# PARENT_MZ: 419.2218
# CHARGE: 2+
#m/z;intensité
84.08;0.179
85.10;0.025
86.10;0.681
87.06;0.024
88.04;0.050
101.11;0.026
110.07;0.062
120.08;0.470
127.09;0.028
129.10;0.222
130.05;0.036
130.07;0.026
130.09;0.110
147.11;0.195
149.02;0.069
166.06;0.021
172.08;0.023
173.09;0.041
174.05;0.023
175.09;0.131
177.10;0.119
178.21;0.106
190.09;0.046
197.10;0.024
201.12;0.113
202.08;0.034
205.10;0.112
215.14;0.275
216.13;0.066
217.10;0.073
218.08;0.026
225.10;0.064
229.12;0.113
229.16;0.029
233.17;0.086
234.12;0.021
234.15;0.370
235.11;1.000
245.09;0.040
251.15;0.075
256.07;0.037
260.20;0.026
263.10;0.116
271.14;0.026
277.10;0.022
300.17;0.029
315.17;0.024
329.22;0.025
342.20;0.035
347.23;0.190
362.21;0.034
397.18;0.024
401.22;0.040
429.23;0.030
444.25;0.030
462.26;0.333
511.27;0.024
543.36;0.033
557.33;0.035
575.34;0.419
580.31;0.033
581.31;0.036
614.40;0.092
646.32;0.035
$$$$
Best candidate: N[Deamidated]FIN[Deamidated]LSK [firm]
Modified residues: deamidation on N1 and deamidation on N4
Monoisotopic mass: 836.4280 Da
Mass error: +1.3 ppm
Cleavages seen: 5 of 6
Neutral mass: 836.429 Da
Residues the ladder does not order: N1-F2
Peak annotations:
147.11,y1
234.15,y2
347.23,y3
462.26,y4
575.34,y5
263.10,b2
129.10,y1-H2O
130.09,y1-NH3
216.13,y2-H2O
329.22,y3-H2O
444.25,y4-H2O
557.33,y5-H2O
245.09,b2-H2O
88.04,a1
235.11,a2
201.12,int. LS
229.12,int. IN[Deamidated]
342.20,int. IN[Deamidated]L
429.23,int. IN[Deamidated]LS
84.08,Imm-K-NH3
86.10,Imm-L/I
101.11,Imm-K
120.08,Imm-F

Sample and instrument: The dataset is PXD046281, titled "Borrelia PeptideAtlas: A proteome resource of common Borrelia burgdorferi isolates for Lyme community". The specimen is from Borreliella burgdorferi. The sample: run type: fraction series; strain: B31-5A4; extract: total proteome, high pH reversed-phase fractionation; fraction: fraction 11.